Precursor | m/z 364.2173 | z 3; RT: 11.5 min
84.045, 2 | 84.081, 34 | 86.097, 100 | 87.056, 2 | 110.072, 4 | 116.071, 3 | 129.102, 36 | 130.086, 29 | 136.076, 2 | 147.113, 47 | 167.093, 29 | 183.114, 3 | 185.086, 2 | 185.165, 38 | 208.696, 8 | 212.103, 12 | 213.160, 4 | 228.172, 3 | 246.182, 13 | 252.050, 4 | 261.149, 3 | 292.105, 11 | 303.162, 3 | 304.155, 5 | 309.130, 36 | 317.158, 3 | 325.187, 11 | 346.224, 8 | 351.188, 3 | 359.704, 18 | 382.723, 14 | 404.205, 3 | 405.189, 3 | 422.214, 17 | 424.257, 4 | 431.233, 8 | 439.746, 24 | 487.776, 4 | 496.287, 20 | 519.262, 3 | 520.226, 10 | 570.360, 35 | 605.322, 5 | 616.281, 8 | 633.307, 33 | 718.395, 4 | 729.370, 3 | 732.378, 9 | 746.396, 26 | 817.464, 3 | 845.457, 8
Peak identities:
| m/z | ion |
|---|---|
| 147.11 | y1+ +K |
| 246.18 | y2+ +V |
| 570.36 | y5+ +PNI |
| 382.72 | y6++ +H[Carbamidomethyl] |
| 439.75 | y7++ +N |
| 496.29 | y8++ +L |
| 213.16 | b2+ +VL |
| 732.38 | b6+ |
| 845.46 | b7+ +I |
| 129.10 | y1-H2O+ |
| 130.09 | y1-NH3+ |
| 228.17 | y2-H2O+ |
| 431.23 | y7-NH3++ |
| 487.78 | y8-NH3++ |
| 185.17 | a2+ |
| 817.46 | a7+ |
| 212.10 | internal-PN |
| 309.13 | internal-NH[Carbamidomethyl] |
| 325.19 | internal-PNI |
| 422.21 | internal-LNH[Carbamidomethyl] |
| 424.26 | internal-PNIV |
| 520.23 | internal-NH[Carbamidomethyl]PN |
| 84.08 | immonium K-NH3 |
| 86.10 | immonium L/I |
| 87.06 | immonium N |
| 110.07 | immonium H |
Sequence: VLNH[Carbamidomethyl]PNIVK - high
Calculated mass: 1089.6295 Da
Matched intensity: 73%
Cleavages seen: 7 of 8
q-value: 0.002
From protein: Serine/threonine-protein kinase MARK2 (MARK2, Q7KZI7)
Residues: 106-114
Taxon: Homo sapiens

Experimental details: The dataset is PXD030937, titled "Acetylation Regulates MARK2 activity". Sample species: Homo sapiens. The sample: strain: 293A; material: immunopurified MARK2 gel band from transfected cells; genotype: MARK2-K82R (kinase inactive) overexpression. The sample was digested using trypsin. The instrument in this experiment was Q Exactive HF; ions were fragmented by HCD.